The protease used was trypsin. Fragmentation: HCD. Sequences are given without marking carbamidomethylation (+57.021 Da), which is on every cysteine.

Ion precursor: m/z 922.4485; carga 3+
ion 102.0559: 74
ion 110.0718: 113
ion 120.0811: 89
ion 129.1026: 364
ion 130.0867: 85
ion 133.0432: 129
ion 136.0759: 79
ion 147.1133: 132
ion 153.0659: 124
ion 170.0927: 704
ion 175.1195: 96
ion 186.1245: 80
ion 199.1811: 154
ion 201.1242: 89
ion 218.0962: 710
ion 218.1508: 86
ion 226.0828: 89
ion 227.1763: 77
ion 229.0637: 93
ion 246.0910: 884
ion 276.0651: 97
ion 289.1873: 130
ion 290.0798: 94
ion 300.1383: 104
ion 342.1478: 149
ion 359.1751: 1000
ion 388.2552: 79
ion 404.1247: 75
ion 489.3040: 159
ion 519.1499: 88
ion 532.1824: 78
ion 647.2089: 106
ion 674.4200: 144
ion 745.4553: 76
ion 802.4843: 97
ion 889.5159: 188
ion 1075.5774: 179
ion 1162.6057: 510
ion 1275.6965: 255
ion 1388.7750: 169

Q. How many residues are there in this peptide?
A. 26 residues in total.

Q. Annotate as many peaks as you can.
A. 147.1133 = y1 +K; 218.1508 = y2 +A; 289.1873 = y3 +A; 388.2552 = y4 +V; 489.3040 = y5 +T; 674.4200 = y7 +GK; 745.4553 = y8 +A; 802.4843 = y9 +G; 889.5159 = y10 +S; 1075.5774 = y12 +GE; 1162.6057 = y13 +S; 1275.6965 = y14 +I; 1388.7750 = y15 +I; 246.0910 = b2 +NM; 359.1751 = b3 +L; 129.1026 = y1-18; 130.0867 = y1-17; 201.1242 = y2-17; 229.0637 = b2-17; 342.1478 = b3-17; 218.0962 = a2; 186.1245 = int(GK); 199.1811 = int(LI-28); 227.1763 = int(LI); 276.0651 = int(DC); 290.0798 = int(CE); 404.1247 = int(CEN); 519.1499 = int(DCEN); 532.1824 = int(CENQ); 102.0559 = immonium E; 133.0432 = immonium C(cam)

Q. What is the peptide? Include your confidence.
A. NMLIDCENQCVIISGESGAGKTVAAK
Assignment confidence: very high

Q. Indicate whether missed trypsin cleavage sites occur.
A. 1: after K21.

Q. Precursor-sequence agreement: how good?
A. +1.5 ppm, based on a calculated m/z of 922.4471.